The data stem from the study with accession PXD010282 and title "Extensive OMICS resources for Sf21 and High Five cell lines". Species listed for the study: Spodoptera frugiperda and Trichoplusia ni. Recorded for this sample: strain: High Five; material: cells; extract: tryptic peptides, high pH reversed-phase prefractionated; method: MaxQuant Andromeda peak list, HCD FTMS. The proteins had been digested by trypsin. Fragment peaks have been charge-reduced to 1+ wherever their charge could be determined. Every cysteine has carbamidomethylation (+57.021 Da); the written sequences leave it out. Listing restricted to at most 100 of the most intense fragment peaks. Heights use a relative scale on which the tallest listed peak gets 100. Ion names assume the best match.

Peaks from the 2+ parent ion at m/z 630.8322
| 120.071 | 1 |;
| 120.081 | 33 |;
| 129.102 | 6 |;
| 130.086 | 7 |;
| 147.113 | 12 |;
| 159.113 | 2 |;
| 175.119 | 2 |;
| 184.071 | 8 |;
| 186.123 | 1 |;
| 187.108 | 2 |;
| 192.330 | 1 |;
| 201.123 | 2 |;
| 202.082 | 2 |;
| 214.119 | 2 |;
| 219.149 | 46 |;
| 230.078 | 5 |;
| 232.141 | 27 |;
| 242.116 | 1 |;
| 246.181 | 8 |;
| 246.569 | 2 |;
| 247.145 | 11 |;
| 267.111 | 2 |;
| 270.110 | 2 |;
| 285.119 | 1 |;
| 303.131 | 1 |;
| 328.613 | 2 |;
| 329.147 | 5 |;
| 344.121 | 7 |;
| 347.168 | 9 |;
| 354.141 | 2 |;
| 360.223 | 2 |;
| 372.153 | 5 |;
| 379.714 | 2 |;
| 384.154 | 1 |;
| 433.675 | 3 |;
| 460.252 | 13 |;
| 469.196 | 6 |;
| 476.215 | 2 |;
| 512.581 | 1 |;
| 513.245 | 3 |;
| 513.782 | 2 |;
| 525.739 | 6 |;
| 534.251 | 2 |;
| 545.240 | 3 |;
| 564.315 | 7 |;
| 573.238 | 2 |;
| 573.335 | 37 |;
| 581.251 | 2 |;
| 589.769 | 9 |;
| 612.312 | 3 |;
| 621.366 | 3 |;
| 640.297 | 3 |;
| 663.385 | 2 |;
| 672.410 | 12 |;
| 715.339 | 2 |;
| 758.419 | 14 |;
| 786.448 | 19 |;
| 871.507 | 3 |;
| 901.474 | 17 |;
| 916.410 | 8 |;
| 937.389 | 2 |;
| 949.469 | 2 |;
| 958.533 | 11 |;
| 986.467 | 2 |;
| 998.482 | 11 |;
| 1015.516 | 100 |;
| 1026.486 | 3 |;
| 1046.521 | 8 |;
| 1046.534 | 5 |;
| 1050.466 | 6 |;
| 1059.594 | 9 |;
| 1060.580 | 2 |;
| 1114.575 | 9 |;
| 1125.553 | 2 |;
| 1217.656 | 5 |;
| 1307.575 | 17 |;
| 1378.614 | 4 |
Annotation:
y1+ +K 147.113
y2+ +V 246.181
y5+ +EFV 621.366
y6+ +H 758.419
y6++ 379.714
y7+ +I 871.507
y8+ +S 958.533
y9+ +T 1059.594
b2+ +(carb)-SA 202.082
b3+ +T 303.131
b6+ +SIH 640.297
b8+ +EF 916.410
b10+ +VV 1114.575
y1-H2O+ 129.102
y1-NH3+ 130.086
b2-H2O+ 184.071
b3-H2O+ 285.119
b4-H2O+ 372.153
a6+ 612.312
int HEFV 513.245
F immonium 120.081
Rank 1: (carb)-SATSIHEFVVK (probable, 85%)
Elemental formula: C56H89N15O18; Monoisotopic mass: 1259.6510 Da; Precursor mass error: -0.9 ppm; Intensity explained: 25%; Bond coverage: 8 of 10; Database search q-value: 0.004; Protein: Glutathione peroxidase (LOC113505219, A0A7E5WTY5); Organism: Trichoplusia ni